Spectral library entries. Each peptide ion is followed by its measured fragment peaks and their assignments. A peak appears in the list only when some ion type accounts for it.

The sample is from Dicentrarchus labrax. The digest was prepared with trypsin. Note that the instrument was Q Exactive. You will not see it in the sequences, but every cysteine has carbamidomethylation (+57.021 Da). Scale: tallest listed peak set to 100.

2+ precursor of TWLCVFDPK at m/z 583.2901
* m_z 84.081 height 22 id imm. K-NH3
* m_z 86.097 height 100 id imm. L/I
* m_z 120.081 height 21 id imm. F
* m_z 129.102 height 25 id y1-H2O
* m_z 130.086 height 11 id y1-NH3
* m_z 147.113 height 25 id y1
* m_z 159.092 height 13 id imm. W
* m_z 226.155 height 15 id y2-H2O
* m_z 232.112 height 8 id internal CV-CO
* m_z 244.166 height 100 id y2
* m_z 260.106 height 13 id internal CV
* m_z 260.139 height 70 id a2
* m_z 274.122 height 21 id internal LC
* m_z 288.134 height 53 id b2
* m_z 359.193 height 7 id y3
* m_z 373.190 height 9 id internal LCV
* m_z 401.218 height 6 id b3
* m_z 522.200 height 13 id internal CVFD
* m_z 605.328 height 7 id y5
* m_z 765.360 height 15 id y6
* m_z 878.444 height 23 id y7
Certainty: 99%